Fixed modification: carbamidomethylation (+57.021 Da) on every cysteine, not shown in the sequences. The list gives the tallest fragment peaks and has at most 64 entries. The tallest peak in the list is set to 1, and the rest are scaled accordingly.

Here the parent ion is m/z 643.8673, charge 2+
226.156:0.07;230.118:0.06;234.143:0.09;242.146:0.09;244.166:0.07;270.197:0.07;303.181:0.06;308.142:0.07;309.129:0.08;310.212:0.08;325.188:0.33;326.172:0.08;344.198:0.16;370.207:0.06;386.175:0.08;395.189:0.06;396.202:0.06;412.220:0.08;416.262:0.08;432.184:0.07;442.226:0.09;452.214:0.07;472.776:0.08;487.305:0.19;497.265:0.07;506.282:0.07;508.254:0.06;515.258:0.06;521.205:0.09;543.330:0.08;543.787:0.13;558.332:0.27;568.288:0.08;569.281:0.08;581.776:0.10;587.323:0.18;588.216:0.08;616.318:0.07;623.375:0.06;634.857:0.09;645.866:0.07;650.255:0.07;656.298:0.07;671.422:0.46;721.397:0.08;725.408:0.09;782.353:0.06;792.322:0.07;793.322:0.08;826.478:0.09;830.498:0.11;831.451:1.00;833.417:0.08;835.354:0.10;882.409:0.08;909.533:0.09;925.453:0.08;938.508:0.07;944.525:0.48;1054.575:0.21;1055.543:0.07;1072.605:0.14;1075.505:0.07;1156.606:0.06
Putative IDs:
* ITQLCLAAIQR	0.99
Modified residues: only the fixed ones | Theoretical neutral mass: 1285.7176 Da | Error: +1.9 ppm | Share of listed intensity explained: 47% | Bonds covered: 9 of 10 | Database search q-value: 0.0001 | Source protein: Protein MON2 homolog (MON2, Q7Z3U7) | Taxon: Homo sapiens | Observed mass: 1285.720 Da
Peak labels: {"303.18": "y2", "325.19": "b3-H2O", "326.17": "b3-NH3", "416.26": "y3", "472.78": "y8^2", "487.31": "y4", "558.33": "y5", "587.32": "y10^2", "616.32": "b5", "634.86": "precursor-H2O^2", "671.42": "y6", "831.45": "y7", "944.53": "y8", "1072.61": "y9", "1156.61": "y10-NH3"}

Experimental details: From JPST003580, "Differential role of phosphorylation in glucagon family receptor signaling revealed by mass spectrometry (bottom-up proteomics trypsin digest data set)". Organism of origin: Homo sapiens. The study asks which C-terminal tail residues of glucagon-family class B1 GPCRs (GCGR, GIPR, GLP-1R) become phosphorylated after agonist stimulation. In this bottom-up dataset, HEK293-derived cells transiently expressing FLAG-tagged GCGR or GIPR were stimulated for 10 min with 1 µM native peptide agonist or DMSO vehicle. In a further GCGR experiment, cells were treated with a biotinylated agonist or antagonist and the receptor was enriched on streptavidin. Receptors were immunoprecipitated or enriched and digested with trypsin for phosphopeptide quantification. Conditions of this sample: strain: FreeStyle 293-F; material: cells; treatment: vehicle (DMSO); time: 10 min. Protease: trypsin.